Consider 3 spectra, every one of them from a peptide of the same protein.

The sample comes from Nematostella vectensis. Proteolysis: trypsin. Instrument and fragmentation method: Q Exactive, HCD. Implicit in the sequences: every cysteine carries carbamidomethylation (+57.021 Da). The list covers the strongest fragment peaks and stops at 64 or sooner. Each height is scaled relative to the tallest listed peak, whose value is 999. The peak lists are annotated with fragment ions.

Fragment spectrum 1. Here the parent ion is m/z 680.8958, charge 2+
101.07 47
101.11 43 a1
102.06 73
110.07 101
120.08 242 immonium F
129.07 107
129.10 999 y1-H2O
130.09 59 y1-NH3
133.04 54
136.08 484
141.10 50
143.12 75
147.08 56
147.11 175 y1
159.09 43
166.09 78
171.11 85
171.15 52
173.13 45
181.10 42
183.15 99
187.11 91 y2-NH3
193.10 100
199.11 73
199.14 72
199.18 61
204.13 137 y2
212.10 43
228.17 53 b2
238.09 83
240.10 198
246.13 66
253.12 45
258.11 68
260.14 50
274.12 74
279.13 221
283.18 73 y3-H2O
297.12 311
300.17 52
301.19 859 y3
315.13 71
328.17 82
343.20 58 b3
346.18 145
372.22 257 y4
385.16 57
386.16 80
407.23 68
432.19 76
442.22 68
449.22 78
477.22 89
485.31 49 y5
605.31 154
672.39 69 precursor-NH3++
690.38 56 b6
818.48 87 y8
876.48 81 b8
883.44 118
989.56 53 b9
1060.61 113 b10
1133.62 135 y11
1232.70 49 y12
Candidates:
#1 KVDSLFSVIAPGK 0.99

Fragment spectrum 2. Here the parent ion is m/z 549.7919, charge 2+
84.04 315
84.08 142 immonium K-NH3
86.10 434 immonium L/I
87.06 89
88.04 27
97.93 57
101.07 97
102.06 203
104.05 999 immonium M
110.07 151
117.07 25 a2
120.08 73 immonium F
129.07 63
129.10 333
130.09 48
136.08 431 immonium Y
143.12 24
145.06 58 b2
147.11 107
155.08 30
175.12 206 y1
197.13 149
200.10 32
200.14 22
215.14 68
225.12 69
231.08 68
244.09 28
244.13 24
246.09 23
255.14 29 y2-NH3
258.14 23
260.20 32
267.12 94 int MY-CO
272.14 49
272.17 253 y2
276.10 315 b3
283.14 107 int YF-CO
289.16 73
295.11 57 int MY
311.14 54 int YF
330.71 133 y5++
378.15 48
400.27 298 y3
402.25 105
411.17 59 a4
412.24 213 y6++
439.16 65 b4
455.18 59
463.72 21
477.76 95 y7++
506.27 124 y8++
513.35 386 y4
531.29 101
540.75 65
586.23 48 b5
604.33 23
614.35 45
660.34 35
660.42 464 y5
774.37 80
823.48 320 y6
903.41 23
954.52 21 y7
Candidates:
#1 SGMYFIKPR 0.99

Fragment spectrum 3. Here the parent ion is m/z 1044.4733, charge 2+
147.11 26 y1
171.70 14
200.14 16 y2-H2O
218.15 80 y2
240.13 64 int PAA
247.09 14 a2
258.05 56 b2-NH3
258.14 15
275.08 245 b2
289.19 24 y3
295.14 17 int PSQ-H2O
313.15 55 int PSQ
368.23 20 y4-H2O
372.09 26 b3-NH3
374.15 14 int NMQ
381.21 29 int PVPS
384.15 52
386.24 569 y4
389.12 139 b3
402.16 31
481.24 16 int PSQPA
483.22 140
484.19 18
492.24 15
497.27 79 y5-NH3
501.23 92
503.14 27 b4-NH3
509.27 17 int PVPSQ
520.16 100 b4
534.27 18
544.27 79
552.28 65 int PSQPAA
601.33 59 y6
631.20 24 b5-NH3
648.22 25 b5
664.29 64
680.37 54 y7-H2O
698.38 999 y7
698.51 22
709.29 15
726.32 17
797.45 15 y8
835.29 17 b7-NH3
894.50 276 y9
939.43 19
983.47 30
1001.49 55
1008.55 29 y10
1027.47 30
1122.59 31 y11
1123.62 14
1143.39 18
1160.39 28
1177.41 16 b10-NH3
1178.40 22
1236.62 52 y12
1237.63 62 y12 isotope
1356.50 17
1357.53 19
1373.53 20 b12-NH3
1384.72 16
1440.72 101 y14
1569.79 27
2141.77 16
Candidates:
#1 NCNMQGFNNNPVPSQPAAK 0.99

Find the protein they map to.
Fibrinogen C-terminal domain-containing protein (NEMVEDRAFT_v1g248548, A7T1U4).

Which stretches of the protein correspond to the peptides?
SGMYFIKPR (146-154), KVDSLFSVIAPGK (493-505), NCNMQGFNNNPVPSQPAAK (528-546).

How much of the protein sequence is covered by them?
A total of 41 of 606 residues (7%).